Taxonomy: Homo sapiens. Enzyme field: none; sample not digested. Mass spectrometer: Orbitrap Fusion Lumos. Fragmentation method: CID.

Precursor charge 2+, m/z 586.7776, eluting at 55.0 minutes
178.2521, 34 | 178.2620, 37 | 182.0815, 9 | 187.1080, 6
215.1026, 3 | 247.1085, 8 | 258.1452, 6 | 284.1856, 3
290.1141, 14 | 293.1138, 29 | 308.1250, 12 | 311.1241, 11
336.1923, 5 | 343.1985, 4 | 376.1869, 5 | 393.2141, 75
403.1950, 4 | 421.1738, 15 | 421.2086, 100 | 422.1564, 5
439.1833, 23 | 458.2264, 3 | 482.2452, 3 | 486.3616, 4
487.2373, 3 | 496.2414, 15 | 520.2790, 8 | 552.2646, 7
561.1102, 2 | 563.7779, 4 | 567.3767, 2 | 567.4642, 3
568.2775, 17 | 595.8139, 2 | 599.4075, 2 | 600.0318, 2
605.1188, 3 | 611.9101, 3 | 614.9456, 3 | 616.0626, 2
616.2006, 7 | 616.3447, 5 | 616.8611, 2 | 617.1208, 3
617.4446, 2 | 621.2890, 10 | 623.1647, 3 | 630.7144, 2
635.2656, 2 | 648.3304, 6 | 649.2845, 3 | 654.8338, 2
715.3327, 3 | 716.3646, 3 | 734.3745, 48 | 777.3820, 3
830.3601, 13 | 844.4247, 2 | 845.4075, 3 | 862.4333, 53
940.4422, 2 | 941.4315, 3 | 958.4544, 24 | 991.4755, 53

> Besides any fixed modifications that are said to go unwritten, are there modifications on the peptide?
The answer is no.

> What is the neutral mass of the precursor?
Computed: 1171.541 Da. Method: (m/z − 1.00728) × 2.

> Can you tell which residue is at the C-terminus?
Y = tyrosine.

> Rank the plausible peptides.
DVKDYIQEY (99%)

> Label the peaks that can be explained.
b(7) 862.4333; b(8) 991.4755; b(6) 734.3745; y(2)-H2O 293.1138; y(7) 958.4544; y(3) 439.1833; y(3)-H2O 421.1738; b(8)^2 496.2414; y(6) 830.3601; y(2) 311.1241; b(5) 621.2890; y(1) 182.0815; KDYI internal 520.2790; y(4) 552.2646; a(2) 187.1080; y(3)-NH3 422.1564; b(3) 343.1985; b(7)-NH3 845.4075; y(5) 715.3327; b(4) 458.2264; y(7)-NH3 941.4315; b(2) 215.1026; b(6)-H2O 716.3646; b(8)-H2O^2 487.2373; b(7)-H2O 844.4247; y(7)-H2O 940.4422

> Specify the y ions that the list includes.
y1, y2, y3, y4, y5, y6 and y7.

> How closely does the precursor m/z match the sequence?
+0.8 ppm, based on a calculated m/z of 586.7771.